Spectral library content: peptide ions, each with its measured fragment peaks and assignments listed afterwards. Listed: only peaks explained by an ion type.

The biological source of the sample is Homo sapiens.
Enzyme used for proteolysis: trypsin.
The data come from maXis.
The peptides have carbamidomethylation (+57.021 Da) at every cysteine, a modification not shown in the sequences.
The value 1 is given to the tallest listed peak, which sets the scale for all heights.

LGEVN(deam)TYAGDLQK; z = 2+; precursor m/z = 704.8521
300.155 / 0.215 "b3"
371.231 / 0.105 "y3-NH3"
388.254 / 0.076 "y3"
399.225 / 0.099 "b4"
496.239 / 0.052 "b5-H2O"
555.277 / 0.089 "y10^2"
560.302 / 0.145 "y5"
597.295 / 0.094 "b6-H2O"
631.339 / 0.535 "y6"
696.348 / 0.067 "precursor-NH3^2"
760.348 / 0.067 "b7-H2O"
794.404 / 0.300 "y7"
895.458 / 0.381 "y8"
992.481 / 0.058 "y9-H2O"
1010.481 / 1.000 "y9"
1109.562 / 0.272 "y10"
1295.625 / 0.176 "y12"
1408.701 / 0.407 "precursor"
Chance of being right: 0.99

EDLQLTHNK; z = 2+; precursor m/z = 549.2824
261.158 / 0.082 "y2"
340.152 / 0.148 "b3-H2O"
353.160 / 0.148 "internal THN"
357.177 / 0.104 "internal DLQ"
361.703 / 0.108 "y6-H2O^2"
362.190 / 0.135 "y6-NH3^2"
381.189 / 0.214 "y3-NH3"
398.216 / 0.311 "y3"
427.251 / 0.109 "y7^2"
467.233 / 0.109 "b8-H2O^2"
481.256 / 0.082 "y4-H2O"
484.761 / 0.063 "y8^2"
486.223 / 0.153 "b4"
499.263 / 0.845 "y4"
540.278 / 0.176 "precursor-H2O^2"
540.779 / 0.275 "precursor-NH3^2"
594.333 / 0.174 "y5-H2O"
612.350 / 1.000 "y5"
722.394 / 0.083 "y6-H2O"
723.380 / 0.761 "y6-NH3"
740.406 / 0.608 "y6"
853.494 / 0.257 "y7"
968.521 / 0.146 "y8"
Chance of being right: 0.99

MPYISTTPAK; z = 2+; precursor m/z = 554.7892
315.204 / 0.265 "y3"
392.165 / 0.529 "b3"
517.304 / 0.236 "y5"
604.331 / 1.000 "y6"
717.417 / 0.902 "y7"
862.470 / 0.164 "y8-H2O"
Chance of being right: 0.99

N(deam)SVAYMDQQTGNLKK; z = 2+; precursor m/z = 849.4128
302.134 / 0.011 "b3"
373.171 / 0.029 "b4"
508.237 / 0.022 "a5"
536.234 / 0.029 "b5"
660.398 / 0.025 "y6"
667.272 / 0.017 "b6"
788.455 / 0.010 "y7"
1031.555 / 0.052 "y9"
1162.587 / 0.068 "y10"
1325.651 / 0.137 "y11"
1396.697 / 0.096 "y12"
1495.758 / 0.035 "y13"
1582.796 / 0.053 "y14"
1697.821 / 1.000 "precursor"
Chance of being right: 0.98